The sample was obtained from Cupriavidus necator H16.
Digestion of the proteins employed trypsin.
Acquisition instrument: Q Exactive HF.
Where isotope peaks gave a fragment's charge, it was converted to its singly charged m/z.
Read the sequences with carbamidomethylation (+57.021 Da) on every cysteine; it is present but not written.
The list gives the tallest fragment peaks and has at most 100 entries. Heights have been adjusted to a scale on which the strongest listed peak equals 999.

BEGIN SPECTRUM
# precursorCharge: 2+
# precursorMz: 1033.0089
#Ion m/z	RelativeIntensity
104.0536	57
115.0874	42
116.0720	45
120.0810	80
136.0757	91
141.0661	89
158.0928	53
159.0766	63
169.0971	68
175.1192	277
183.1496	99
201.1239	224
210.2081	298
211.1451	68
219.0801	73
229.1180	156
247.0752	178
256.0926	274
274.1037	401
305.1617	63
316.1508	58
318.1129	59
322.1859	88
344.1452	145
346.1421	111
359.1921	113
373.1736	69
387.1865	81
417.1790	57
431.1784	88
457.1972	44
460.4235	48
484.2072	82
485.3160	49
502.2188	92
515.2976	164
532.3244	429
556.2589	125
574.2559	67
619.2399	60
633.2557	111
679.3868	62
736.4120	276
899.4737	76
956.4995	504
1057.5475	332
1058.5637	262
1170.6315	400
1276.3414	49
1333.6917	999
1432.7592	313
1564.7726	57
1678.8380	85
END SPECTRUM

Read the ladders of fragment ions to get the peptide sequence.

The neutral mass of the precursor (m/z 1033.0089, 2+) is 2064.003 Da.

y ions in order from the C-terminus, measured from water plus a proton (19.018):
y1 175.1192: +156.1014 = R
y2 322.1859: +147.0667 = F
y4 532.3244: +210.1385 = a gap that fits L/I + P (order open)
y5 679.3868: +147.0624 = F
y6 736.4120: +57.0252 = G
y7 899.4737: +163.0617 = Y
y8 956.4995: +57.0258 = G
y9 1057.5475: +101.0480 = T
y10 1170.6315: +113.0840 = L/I
y11 1333.6917: +163.0602 = Y
y12 1432.7592: +99.0675 = V
y14 1678.8380: +246.0788 = a gap that fits D + M (order open)
Last y -> MH+ (whole peptide): 386.17 = a gap, not read here

b series read N-terminus first; origin at a proton (1.007):
b2 159.0766: +158.0693 = a gap that fits A + S, or G + T (order open)
b3 274.1037: +115.0271 = D
b4 387.1865: +113.0828 = L/I
b5 502.2188: +115.0323 = D
b6 633.2557: +131.0369 = M

Putting the steps together: [158.0693 Da]DLDMVYLTGYGF[210.1385 Da]FR. This is not a full sequence. I and L are not distinguished.

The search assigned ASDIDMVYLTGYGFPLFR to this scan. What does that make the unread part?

Gap 158.0693 -> AS (158.069)
Gap 210.1385 -> PL (210.137)
Peptide mass: 2064.003 Da (calculated).

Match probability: 99%
Peaks accounted for:
  175.1192 y(1)
  322.1859 y(2)
  532.3244 y(4)
  679.3868 y(5)
  736.4120 y(6)
  899.4737 y(7)
  956.4995 y(8)
  1057.5475 y(9)
  1170.6315 y(10)
  1333.6917 y(11)
  1432.7592 y(12)
  1678.8380 y(14)
  159.0766 b(2)
  274.1037 b(3)
  387.1865 b(4)
  502.2188 b(5)
  633.2557 b(6)
  158.0928 y(1)-17
  305.1617 y(2)-17
  515.2976 y(4)-17
  141.0661 b(2)-18
  256.0926 b(3)-18
  484.2072 b(5)-18
  359.1921 a(4)
  183.1496 int. PL-28
  201.1239 int. DI-28
  211.1451 int. PL
  219.0801 int. DM-28
  229.1180 int. DI
  247.0752 int. DM
  316.1508 int. SDI
  344.1452 int. DID
  346.1421 int. DMV
  431.1784 int. SDID
  104.0536 Imm-M
  120.0810 Imm-F
  136.0757 Imm-Y